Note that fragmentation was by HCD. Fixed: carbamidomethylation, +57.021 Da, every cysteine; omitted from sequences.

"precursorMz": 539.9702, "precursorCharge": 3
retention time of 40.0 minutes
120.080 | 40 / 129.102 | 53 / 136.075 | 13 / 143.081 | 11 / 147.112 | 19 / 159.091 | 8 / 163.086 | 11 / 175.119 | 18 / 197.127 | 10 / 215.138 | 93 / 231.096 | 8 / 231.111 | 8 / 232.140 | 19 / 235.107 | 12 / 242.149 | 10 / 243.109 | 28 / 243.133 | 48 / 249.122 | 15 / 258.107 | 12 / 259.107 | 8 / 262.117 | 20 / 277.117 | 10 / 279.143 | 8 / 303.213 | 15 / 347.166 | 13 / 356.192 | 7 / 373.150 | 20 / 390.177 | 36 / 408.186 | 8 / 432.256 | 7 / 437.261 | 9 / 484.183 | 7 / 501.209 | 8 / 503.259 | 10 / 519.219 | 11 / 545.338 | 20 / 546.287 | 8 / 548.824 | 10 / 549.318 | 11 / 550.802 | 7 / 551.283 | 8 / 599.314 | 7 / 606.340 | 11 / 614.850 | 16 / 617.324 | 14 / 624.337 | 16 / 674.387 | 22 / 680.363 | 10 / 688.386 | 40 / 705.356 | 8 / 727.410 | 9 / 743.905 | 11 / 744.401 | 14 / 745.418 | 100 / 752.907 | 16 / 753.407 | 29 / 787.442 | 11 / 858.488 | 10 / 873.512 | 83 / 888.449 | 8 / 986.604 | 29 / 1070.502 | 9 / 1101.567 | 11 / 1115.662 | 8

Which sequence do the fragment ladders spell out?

The precursor, m/z 539.9702 with charge state 3+, has neutral mass 1616.889 Da.

The y series is read from the C-terminus and starts from water plus a proton (19.018):
y1 147.112: +128.094 = K
y2 303.213: +156.101 = R
y3 432.256: +129.043 = E
y4 545.338: +113.082 = L/I
y5 674.387: +129.049 = E
y6 745.418: +71.031 = A
y7 873.512: +128.094 = K
y8 986.604: +113.092 = L/I
From the last y ion to the whole peptide (MH+): 631.29 = a gap of unknown composition

Putting the steps together: {631.29}LKAELERK. This is not a full sequence. Each L may be isoleucine.

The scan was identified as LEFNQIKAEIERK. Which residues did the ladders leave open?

631.29: LEFNQ, 631.297 by calculation
The peptide's calculated mass is 1616.889 Da.

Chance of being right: 0.99
Peaks accounted for: immonium F = 120.08 | y1-H2O = 129.10 | y1 = 147.11 | a2 = 215.14 | int. QI = 242.15 | int. NQ = 243.11 | b2 = 243.13 | int. EF-CO = 249.12 | int. EF-H2O = 259.11 | int. FN = 262.12 | int. EF = 277.12 | y2 = 303.21 | int. NQI = 356.19 | int. FNQ = 390.18 | y3 = 432.26 | y7++ = 437.26 | int. FNQI = 503.26 | int. EFNQ = 519.22 | y4 = 545.34 | y9-H2O++ = 548.82 | y9-NH3++ = 549.32 | y10-NH3++ = 606.34 | y10++ = 614.85 | y5 = 674.39 | y11++ = 688.39 | y6-H2O = 727.41 | y12-H2O++ = 743.91 | y12-NH3++ = 744.40 | y6 = 745.42 | y12++ = 752.91 | y7 = 873.51 | y8 = 986.60